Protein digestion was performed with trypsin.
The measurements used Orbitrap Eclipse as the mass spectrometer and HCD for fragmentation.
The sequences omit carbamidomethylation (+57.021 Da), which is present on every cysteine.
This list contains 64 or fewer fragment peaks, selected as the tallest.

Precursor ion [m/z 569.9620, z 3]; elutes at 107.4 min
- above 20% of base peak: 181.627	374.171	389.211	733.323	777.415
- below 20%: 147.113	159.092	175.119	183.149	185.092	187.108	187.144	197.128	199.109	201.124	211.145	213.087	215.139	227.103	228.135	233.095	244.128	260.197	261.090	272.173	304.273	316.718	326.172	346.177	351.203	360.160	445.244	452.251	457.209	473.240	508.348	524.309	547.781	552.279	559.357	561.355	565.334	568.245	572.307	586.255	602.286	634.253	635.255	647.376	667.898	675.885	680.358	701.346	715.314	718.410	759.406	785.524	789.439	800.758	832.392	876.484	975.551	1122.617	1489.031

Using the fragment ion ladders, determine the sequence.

Precursor neutral mass is 1706.864 Da (m/z 569.9620, charge state 3+).

With water plus a proton (19.018) as the starting point, the y ladder from the C-terminus reads:
y1 147.113: +128.095 = K
y3 351.203: +204.090 = a gap that may be F + G (this step gives no order)
y4 452.251: +101.048 = T
y5 565.334: +113.083 = L/I
y6 680.358: +115.024 = D
y7 777.415: +97.057 = P
y8 876.484: +99.069 = V
y9 975.551: +99.067 = V
y10 1122.617: +147.066 = F
Between the last y ion and the whole peptide (MH+): 585.25 = an unassigned stretch

b series from the N-terminal end, starting value H+ (1.007):
b2 261.090: +260.083 = a gap that may be E + M (this step gives no order)
b3 360.160: +99.070 = V
b4 457.209: +97.049 = P
b5 586.255: +129.046 = E
b6 733.323: +147.068 = F
b7 832.392: +99.069 = V

These steps get as far as {260.083}VPEFVVPDLT{204.090}K, leaving the gaps open. L = Leu or Ile.

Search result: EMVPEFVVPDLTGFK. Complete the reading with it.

EM accounts for the 260.083 gap (calc. 260.083).
GF accounts for the 204.090 gap (calc. 204.090).
Whole peptide: calculated 1706.859 Da, measured 1706.864.

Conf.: near certain
What each peak is: {"147.113": "y1", "185.092": "int. PD-28", "187.144": "int. LT-28", "197.128": "int. VP", "199.109": "int. PE-28", "213.087": "int. PD", "215.139": "int. LT", "227.103": "int. PE", "233.095": "a2", "261.090": "b2", "326.172": "int. VPE", "351.203": "y3", "360.160": "b3", "374.171": "int. PEF", "389.211": "y7^2", "452.251": "y4", "457.209": "b4", "473.240": "int. VPEF", "565.334": "y5", "568.245": "b5-18", "572.307": "int. PEFVV", "586.255": "b5", "680.358": "y6", "715.314": "b6-18", "733.323": "b6", "759.406": "y7-18", "777.415": "y7", "832.392": "b7", "876.484": "y8", "975.551": "y9", "1122.617": "y10"}